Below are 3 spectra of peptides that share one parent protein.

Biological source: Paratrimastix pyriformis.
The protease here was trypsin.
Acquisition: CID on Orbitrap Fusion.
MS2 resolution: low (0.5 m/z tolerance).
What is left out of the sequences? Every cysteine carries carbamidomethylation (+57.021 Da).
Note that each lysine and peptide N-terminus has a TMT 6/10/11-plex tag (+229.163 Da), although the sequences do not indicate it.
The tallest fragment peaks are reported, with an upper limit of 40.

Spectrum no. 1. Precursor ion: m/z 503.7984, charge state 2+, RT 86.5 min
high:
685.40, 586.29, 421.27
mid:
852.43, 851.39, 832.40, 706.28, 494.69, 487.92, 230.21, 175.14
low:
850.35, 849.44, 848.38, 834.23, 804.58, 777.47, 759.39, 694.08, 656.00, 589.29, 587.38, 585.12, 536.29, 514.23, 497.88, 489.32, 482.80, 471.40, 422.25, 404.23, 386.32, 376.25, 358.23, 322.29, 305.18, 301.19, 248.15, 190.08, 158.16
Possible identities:
* AGLDVFR: 0.99
Peak annotations: y1 +R at 175.14; y2 +F at 322.29; y3 +V at 421.27; b1 +A at 301.19; b2 +G at 358.23; b3 +L at 471.40; b4 +D at 586.29; b5 +V at 685.40; b6 +F at 832.40; y1-NH3 at 158.16; y2-NH3 at 305.18; y3-NH3 at 404.23; y3 iso1 at 422.25; b4 iso1 at 587.38

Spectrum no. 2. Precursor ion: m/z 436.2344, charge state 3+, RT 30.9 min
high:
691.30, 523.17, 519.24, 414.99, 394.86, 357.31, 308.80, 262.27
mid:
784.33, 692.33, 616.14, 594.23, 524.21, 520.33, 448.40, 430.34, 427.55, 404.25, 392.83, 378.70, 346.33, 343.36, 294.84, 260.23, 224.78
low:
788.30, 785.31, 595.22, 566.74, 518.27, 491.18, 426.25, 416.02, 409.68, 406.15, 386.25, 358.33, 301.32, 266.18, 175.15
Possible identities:
* AM[Oxidation]APPAPNHR: 0.99
Peak annotations: y1 +R at 175.15; y3 +NH at 426.25; y4 +P at 523.17; y4++ at 262.27; y5 +A at 594.23; y6 +P at 691.30; y6++ at 346.33; y7 +P at 788.30; y7++ at 394.86; b3 +AM[Oxidation]A at 519.24; b4 +P at 616.14; b4++ at 308.80; b5++ +P at 357.31; b6 +A at 784.33; b6++ at 392.83; b9++ +PNH at 566.74; a3 at 491.18; b3 iso1 at 520.33; y4 iso1 at 524.21; y5 iso1 at 595.22; y6 iso1 at 692.33; b6 iso1 at 785.31

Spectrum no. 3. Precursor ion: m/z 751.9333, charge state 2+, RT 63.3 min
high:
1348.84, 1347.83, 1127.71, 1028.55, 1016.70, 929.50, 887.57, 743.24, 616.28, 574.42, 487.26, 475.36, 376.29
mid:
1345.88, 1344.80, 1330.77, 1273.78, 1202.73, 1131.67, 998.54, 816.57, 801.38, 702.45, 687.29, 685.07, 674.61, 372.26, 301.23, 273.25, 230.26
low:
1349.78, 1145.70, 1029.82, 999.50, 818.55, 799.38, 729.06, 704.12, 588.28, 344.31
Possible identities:
* AADEANQVVK: 0.99
Peak annotations: y1 +K at 376.29; y2 +V at 475.36; y3 +V at 574.42; y4 +Q at 702.45; y5 +N at 816.57; y6 +A at 887.57; y7 +E at 1016.70; y8 +D at 1131.67; y9 +A at 1202.73; b1 +A at 301.23; b2 +A at 372.26; b3 +D at 487.26; b4 +E at 616.28; b5 +A at 687.29; b6 +N at 801.38; b7 +Q at 929.50; b8 +V at 1028.55; b9 +V at 1127.71; y5-NH3 at 799.38; y7-H2O at 998.54; a1 at 273.25; a2 at 344.31; a4 at 588.28; precursor-H2O++ at 743.24

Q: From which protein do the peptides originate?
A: ATP-dependent RNA helicase TDRD9 (PAPYR_10848, A0ABQ8U524).

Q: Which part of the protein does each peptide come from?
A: AADEANQVVK (187-196), AMAPPAPNHR (484-493), AGLDVFR (1129-1135).

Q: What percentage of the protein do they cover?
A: covered=27; length=1284 residues; coverage=2%